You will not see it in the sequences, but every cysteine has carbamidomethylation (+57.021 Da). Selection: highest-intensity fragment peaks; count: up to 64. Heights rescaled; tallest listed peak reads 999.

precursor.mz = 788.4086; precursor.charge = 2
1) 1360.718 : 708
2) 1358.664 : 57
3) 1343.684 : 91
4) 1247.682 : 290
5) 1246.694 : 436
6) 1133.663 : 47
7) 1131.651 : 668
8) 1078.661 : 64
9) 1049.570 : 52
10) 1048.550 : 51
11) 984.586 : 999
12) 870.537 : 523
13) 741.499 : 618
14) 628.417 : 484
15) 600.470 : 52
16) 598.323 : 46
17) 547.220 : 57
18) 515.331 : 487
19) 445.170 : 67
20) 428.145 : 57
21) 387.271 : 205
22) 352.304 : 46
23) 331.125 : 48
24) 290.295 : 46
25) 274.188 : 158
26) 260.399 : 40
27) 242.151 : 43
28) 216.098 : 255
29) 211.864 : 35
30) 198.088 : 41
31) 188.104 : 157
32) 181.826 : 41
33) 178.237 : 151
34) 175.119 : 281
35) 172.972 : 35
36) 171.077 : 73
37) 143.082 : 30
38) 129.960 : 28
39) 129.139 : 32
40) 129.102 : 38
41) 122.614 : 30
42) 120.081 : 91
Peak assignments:
y1 +R	175.119
y2 +V	274.188
y3 +I	387.271
y4 +Q	515.331
y5 +I	628.417
y6 +L	741.499
y7 +E	870.537
y8 +N	984.586
y9 +F	1131.651
y10 +D	1246.694
y11 +N	1360.718
b2 +NT	216.098
b4 +ND	445.170
y11-NH3	1343.684
b2-H2O	198.088
b4-NH3	428.145
a2	188.104
internal IQ	242.151
internal TND	331.125
imm F	120.081
Peptide call: NTNDFNELIQIVR
Probability: 0.99
Elemental formula: C68H110N20O23 | Calculated monoisotopic mass: 1574.8053 Da | Precursor mass error: -1.7 ppm | Intensity explained: 83% | Bond coverage: 11 of 12 | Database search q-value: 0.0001 | From protein: Flocculation protein FLO11 (LOC113504399, A0A7E5WQ43) | Protein positions: 761-773 | Order not shown by the fragments: N1-T2

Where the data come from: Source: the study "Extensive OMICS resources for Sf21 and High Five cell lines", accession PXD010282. The study's record names Spodoptera frugiperda and Trichoplusia ni. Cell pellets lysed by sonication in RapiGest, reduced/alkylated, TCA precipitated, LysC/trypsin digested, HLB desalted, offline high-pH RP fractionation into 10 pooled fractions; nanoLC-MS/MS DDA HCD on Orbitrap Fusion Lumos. The sample: strain: High Five; material: cells; extract: tryptic peptides, high pH reversed-phase prefractionated; method: MaxQuant Andromeda peak list, HCD FTMS. Enzyme used for proteolysis: trypsin. Fragment peaks have been charge-reduced to 1+ wherever their charge could be determined.